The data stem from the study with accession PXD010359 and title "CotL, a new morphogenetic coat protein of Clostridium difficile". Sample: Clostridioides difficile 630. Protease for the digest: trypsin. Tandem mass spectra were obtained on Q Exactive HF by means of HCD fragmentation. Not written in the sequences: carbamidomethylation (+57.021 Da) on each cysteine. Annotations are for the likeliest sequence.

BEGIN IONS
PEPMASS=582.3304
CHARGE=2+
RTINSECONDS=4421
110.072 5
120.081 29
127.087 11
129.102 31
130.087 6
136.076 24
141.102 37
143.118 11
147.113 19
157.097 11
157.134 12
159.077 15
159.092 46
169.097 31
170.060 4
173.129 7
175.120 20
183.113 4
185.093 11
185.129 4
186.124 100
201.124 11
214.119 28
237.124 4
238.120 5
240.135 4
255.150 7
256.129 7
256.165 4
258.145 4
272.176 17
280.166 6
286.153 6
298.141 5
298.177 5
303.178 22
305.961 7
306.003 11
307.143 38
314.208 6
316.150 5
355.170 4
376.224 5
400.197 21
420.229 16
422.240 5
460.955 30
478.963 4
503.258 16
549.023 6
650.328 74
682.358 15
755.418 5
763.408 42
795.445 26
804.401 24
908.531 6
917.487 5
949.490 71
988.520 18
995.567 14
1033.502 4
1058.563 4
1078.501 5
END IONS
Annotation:
- y1 +K, 147.113
- y2 +C, 307.143
- y3 +I, 420.229
- y5 +VY, 682.358
- y6 +I, 795.445
- y7 +I, 908.531
- y8 +S, 995.567
- b2 +AP, 169.097
- b3 +S, 256.129
- y1-H2O, 129.102
- y1-NH3, 130.087
- b3-H2O, 238.120
- a2, 141.102
- int PSI-H2O, 280.166
- int PSI, 298.177
- int SII, 314.208
- int IVY, 376.224
- immonium Y, 136.076
Best match: APSIIVYICK (0.99)
Precursor error: +3.6 ppm
Cleavages seen: 7 of 9
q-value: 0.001
Precursor neutral mass: 1162.646 Da
Order not fixed by the main ion series: A1-P2, V6-Y7
Probable second peptide in the scan: NVWIFAEQR [z=2] - y1 175.120, b2 214.119, y2 303.178, b3 400.197, y4 503.258, y5 650.328, y6 763.408, y7 949.490